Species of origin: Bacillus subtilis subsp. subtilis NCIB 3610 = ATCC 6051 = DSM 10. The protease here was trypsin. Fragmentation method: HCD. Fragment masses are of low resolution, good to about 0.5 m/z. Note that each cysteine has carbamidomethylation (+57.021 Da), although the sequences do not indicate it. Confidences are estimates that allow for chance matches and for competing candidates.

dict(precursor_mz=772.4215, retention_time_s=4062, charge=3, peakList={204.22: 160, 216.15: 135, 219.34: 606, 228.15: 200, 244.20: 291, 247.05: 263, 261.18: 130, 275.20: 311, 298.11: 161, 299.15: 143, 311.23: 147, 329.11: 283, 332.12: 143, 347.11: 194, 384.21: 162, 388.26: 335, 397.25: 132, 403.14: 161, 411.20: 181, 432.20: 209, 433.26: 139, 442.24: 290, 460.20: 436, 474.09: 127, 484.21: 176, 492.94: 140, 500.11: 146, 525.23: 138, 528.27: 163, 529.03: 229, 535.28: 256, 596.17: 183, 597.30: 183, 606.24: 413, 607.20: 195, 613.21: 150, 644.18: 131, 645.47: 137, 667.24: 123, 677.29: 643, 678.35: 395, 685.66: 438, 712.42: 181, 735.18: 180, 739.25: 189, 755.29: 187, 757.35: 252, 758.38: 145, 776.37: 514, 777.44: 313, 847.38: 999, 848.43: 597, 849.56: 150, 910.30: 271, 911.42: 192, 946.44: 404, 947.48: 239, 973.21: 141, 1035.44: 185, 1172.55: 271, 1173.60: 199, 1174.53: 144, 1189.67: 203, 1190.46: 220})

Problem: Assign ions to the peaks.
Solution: [(847.38, "y9"), (677.29, "y7"), (848.43, "y9 M+1"), (776.37, "y8"), (685.66, "b14++"), (460.20, "b5"), (606.24, "y6"), (946.44, "y10"), (388.26, "y4"), (777.44, "y8 M+1"), (275.20, "y3"), (442.24, "b5-H2O"), (329.11, "b4"), (1172.55, "y12-NH3"), (535.28, "y5"), (757.35, "b8"), (947.48, "y10 M+1"), (432.20, "a5"), (1189.67, "y12"), (228.15, "b3"), (1173.60, "y12-NH3 M+1"), (607.20, "y6 M+1")]

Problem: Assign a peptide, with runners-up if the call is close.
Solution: IGGTMPTVLNAANEVAVAAFLAGK
Estimated confidence: 0.99
Could also be: none close